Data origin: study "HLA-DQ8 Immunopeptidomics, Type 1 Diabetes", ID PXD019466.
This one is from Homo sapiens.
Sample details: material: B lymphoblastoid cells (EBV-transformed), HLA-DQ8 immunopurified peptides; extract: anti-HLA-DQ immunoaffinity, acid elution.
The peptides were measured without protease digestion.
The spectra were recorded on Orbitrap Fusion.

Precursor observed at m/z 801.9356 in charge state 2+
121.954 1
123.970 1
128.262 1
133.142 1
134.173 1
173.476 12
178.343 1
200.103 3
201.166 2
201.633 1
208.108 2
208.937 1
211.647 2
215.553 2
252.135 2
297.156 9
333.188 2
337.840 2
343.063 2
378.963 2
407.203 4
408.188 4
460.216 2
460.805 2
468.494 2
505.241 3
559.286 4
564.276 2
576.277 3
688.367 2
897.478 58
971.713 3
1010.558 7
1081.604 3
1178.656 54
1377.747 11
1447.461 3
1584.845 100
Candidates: {"QPAQPALPIQPEGTR": 0.99}
Modifications: none
Molecular formula: C70H115N21O22
Theoretical neutral mass: 1601.8526 Da
Precursor error: +2.6 ppm
Peak assignments:
| m/z | ion |
|---|---|
| 333.188 | y3 |
| 559.286 | y5 |
| 897.478 | y8 |
| 1010.558 | y9 |
| 1081.604 | y10 |
| 1178.656 | y11 |
| 1377.747 | y13 |
| 297.156 | b3 |
| 208.108 | b2-H2O |
| 407.203 | b4-H2O |
| 408.188 | b4-NH3 |
| 505.241 | b5-NH3 |
| 576.277 | b6-NH3 |
| 200.103 | int(AQ) |